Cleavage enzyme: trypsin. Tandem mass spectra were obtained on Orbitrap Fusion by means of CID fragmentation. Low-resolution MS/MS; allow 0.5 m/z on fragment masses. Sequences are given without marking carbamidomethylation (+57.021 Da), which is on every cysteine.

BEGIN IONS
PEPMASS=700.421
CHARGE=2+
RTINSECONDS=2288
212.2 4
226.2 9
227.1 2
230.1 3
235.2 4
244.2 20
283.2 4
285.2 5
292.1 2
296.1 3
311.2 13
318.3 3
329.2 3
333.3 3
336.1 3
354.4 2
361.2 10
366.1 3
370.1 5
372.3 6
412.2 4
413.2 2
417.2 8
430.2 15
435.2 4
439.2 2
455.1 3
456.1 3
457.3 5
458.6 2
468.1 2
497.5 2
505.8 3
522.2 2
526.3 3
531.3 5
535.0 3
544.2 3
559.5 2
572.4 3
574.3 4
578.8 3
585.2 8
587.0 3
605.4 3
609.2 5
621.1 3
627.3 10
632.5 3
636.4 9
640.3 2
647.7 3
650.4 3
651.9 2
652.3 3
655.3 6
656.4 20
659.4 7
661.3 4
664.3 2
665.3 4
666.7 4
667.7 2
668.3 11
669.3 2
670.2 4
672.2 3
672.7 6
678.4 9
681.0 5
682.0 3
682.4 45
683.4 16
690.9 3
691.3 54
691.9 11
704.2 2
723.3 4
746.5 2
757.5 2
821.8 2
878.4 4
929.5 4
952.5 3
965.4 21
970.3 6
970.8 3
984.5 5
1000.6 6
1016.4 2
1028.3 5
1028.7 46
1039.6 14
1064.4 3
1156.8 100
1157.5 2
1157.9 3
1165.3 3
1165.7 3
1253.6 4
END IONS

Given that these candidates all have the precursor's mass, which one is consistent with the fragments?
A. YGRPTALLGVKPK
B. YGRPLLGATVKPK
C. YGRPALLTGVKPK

B

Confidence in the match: high
Ion assignments:
244.2: y2
372.3: y3
572.4: y5
757.5: b7
929.5: b9
1028.7: b10
1156.8: b11
627.3: b12++
226.2: y2-H2O
457.3: b4-NH3
682.4: b6-H2O
559.5: a5
691.3: prec-H2O++
683.4: b6-H2O iso1